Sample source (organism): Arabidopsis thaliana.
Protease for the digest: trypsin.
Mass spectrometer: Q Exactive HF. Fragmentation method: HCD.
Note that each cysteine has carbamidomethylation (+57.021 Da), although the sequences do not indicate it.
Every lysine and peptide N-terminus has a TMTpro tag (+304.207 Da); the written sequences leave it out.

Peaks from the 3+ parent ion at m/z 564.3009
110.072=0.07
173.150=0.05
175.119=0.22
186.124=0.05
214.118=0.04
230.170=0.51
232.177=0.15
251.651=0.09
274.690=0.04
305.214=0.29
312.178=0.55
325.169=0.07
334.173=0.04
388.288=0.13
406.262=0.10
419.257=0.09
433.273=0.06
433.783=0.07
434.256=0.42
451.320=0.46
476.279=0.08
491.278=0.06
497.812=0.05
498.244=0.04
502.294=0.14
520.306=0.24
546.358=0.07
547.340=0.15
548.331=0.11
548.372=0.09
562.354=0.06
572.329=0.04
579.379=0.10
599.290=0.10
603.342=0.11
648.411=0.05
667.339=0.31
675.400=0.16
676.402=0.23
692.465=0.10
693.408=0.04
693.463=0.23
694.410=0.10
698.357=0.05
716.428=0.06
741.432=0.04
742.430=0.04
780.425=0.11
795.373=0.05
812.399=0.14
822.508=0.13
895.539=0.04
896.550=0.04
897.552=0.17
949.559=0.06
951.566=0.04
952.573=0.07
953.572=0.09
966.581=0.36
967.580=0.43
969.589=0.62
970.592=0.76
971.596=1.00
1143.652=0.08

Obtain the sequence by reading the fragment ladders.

Precursor neutral mass is 1689.881 Da (m/z 564.3009, charge state 3+).

y ladder, starting at 19.018 for water plus a proton, read from the C-terminus:
y1 175.119: +156.101 = R
y2 312.178: +137.059 = H
y(n) 498.244: +186.066 = tentatively W, or A + D, or E + G, order unknown
y(n) 599.290: +101.046 = T
y(n) 698.357: +99.067 = V
y(n) 812.399: +114.042 = N
Gap between the last y ion and the whole peptide (MH+): 878.49 = a stretch of undetermined residues

b series, read from the N-terminus, starting from a proton (1.007):
b1 419.257: +418.250 = N with the terminal +304.21
b2 520.306: +101.049 = T
b3 667.339: +147.033 = M(+15.99)
b4 780.425: +113.086 = L/I

From b 780.425, y 812.399 and the neutral mass: 99.07 = V

That gives NTM(+15.99)LVNVT{186.066}HR; these steps do not settle the rest. L stands for leucine or isoleucine, which have the same mass.

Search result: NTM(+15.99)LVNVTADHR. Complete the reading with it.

186.066 Da is AD, whose residues add up to 186.064.
Peptide mass: 1689.879 Da (calculated).

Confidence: very high
Fragment assignments:
175.119  y1+
312.178  y2+
498.244  y4+
599.290  y5+
698.357  y6+
812.399  y7+
419.257  b1+
520.306  b2+
667.339  b3+
780.425  b4+
795.373  y7-NH3+
502.294  b2-H2O+
603.342  b3-CH4SO+
716.428  b4-CH4SO+
110.072  imm. H
305.214  intact tag